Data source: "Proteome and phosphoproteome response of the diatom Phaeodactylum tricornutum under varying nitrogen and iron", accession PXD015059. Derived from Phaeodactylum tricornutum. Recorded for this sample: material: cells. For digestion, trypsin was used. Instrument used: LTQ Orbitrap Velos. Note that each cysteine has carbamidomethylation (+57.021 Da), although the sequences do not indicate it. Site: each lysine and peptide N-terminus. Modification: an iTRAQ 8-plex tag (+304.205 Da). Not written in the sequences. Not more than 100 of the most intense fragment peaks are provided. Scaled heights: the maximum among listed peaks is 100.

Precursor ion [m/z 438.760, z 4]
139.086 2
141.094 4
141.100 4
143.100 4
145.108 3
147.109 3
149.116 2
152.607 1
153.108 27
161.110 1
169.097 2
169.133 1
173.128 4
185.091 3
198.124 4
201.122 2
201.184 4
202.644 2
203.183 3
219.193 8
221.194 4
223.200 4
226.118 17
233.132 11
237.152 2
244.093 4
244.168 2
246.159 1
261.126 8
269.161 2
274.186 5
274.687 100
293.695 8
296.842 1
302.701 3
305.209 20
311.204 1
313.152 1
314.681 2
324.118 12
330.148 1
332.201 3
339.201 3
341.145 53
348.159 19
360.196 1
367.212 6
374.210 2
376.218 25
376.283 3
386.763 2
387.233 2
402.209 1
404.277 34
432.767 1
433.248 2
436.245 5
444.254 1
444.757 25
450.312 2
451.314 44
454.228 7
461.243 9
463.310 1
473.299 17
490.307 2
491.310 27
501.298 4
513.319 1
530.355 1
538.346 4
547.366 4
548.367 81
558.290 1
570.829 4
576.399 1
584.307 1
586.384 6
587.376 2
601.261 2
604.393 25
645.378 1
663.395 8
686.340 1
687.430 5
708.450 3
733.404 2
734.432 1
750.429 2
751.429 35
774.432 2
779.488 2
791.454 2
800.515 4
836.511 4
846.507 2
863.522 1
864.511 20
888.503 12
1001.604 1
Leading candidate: VSIM[Oxidation]LPQDPK
P(correct): 99%
Formula: C64[13C]14H134N18[15N]2O22S; Share of listed intensity explained: 76%; Bond coverage: 9 of 9; Protein: 40S ribosomal protein S3 (PTTT1_LOCUS48899, A0A8J9X6S6); Protein's organism: Phaeodactylum tricornutum; Neutral mass: 1751.011 Da; Residues whose order the peaks leave open: none
Fragment ions: y1 = 451.31, y2 = 548.37, y2 2+ = 274.69, y3 = 663.40, y3 2+ = 332.20, y4 = 791.45, y5 = 888.50, y5 2+ = 444.76, y6 2+ = 501.30, b1 = 404.28, b2 = 491.31, b3 = 604.39, b4 = 751.43, b5 = 864.51, y2-H2O = 530.36, y3-H2O = 645.38, y4-NH3 = 774.43, y5-NH3 2+ = 436.25, b2-H2O = 473.30, b3-H2O = 586.38, b4-CH4SO = 687.43, b5-CH4SO = 800.52, b5-H2O = 846.51, a1 = 376.28, a2 = 463.31, a3 = 576.40, a5 = 836.51, internal-SI-CO = 173.13, internal-PQ-CO = 198.12, internal-SI = 201.12, internal-PQ = 226.12, internal-IM[Oxidation]-CO = 233.13, internal-QD = 244.09, internal-IM[Oxidation] = 261.13, internal-SIM[Oxidation]-H2O = 330.15, internal-LPQ = 339.20, internal-PQD = 341.15, internal-SIM[Oxidation] = 348.16, internal-IM[Oxidation]L = 374.21, internal-LPQD = 454.23, internal-SIM[Oxidation]L = 461.24, tag ion = 305.21